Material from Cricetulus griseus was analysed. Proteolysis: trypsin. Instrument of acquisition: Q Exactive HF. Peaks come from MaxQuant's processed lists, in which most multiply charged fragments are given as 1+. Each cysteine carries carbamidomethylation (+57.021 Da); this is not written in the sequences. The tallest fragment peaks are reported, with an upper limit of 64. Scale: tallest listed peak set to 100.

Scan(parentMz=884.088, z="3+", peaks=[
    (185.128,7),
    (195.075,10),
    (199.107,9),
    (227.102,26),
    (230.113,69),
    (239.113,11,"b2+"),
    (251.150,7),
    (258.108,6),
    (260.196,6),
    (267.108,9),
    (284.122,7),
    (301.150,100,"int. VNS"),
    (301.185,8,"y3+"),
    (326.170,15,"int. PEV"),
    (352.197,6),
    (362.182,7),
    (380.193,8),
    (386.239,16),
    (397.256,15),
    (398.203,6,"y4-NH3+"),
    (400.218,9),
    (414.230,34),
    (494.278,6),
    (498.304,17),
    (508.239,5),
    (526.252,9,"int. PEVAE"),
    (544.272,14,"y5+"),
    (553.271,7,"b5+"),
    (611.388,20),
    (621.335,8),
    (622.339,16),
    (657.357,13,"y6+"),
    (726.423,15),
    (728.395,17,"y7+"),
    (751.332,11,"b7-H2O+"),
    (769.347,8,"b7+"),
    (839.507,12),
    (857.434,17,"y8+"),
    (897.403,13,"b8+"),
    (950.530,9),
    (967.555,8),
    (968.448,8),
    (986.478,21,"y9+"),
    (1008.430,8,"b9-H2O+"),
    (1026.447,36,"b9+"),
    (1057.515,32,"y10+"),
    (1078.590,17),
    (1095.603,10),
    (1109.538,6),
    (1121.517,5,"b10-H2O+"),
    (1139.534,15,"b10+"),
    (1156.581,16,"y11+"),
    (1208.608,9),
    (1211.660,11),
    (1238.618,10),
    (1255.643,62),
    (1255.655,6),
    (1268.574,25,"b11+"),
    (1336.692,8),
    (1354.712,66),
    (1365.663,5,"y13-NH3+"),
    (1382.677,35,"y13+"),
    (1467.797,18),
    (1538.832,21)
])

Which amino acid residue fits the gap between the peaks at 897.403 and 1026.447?
A residue mass of 129.043, that of glutamate (E), matches the observed gap of 129.044.

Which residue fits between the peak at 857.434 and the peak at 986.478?
For a gap of 129.044, the match is glutamate (E), with residue mass 129.043.

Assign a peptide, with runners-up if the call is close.
* THTVNSEQEIEPEVAEEALENGPK | 99%